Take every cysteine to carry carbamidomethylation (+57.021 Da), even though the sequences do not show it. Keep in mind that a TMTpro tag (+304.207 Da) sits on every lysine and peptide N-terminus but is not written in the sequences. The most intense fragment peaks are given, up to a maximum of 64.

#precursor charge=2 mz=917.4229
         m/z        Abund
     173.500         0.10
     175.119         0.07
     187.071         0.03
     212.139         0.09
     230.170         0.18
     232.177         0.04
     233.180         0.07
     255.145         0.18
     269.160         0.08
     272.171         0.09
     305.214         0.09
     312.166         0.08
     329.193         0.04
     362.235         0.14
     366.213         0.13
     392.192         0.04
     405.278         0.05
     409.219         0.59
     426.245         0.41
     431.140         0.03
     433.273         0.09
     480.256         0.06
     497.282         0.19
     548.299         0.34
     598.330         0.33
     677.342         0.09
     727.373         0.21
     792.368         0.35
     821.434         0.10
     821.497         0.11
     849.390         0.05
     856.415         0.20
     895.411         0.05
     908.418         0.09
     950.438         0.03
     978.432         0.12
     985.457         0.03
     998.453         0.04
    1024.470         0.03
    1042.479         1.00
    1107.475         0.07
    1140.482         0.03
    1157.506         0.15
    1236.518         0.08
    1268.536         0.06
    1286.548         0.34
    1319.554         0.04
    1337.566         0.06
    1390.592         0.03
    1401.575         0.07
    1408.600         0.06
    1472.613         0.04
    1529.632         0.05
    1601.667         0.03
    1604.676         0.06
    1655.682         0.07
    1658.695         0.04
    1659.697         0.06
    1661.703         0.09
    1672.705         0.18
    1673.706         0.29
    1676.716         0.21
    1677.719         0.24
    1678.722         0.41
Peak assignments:
ion	m/z
y10	1042.48
y4-NH3	409.22
y4	426.25
b5	792.37
b3	548.30
y12	1286.55
y6	598.33
y7	727.37
y8	856.42
y5	497.28
y2-NH3	255.15
y11	1157.51
b1	362.24
b7	978.43
b2	433.27
precursor-H2O^2	908.42
tag ion	305.21
b4	677.34
y2	272.17
y3-NH3	312.17
b9	1236.52
y13	1401.58
b8	1107.48
y1	175.12
y5-NH3	480.26
b10	1337.57
y12-H2O	1268.54
b11	1408.60
b6	849.39
a2	405.28
y14	1472.61
b10-H2O	1319.55
y3	329.19
ADED internal	431.14
a7	950.44
y10-H2O	1024.47
AD internal	187.07
y11-NH3	1140.48
y9	985.46
b11-H2O	1390.59
Putative peptide: GADEDGEEETAPGPR [99%]
Elemental formula: C68[13C]7H117N19[15N]2O32 | Monoisotopic mass: 1832.8349 Da | Precursor error: -2.0 ppm | Explained intensity: 69% | Cleavages seen: 14 of 14 | Protein: Protein tweety homolog (Ttyh3, A0A0G2K0W3) | Residues: 418-432 | Organism: Rattus norvegicus | Measured neutral mass: 1832.831 Da | Order not shown by the fragments: none

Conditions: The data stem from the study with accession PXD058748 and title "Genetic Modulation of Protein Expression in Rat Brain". Sampled organism(s): Rattus norvegicus. Sample conditions: material: whole brain. Enzymatic digestion was performed using trypsin. Acquired on Orbitrap Fusion with HCD.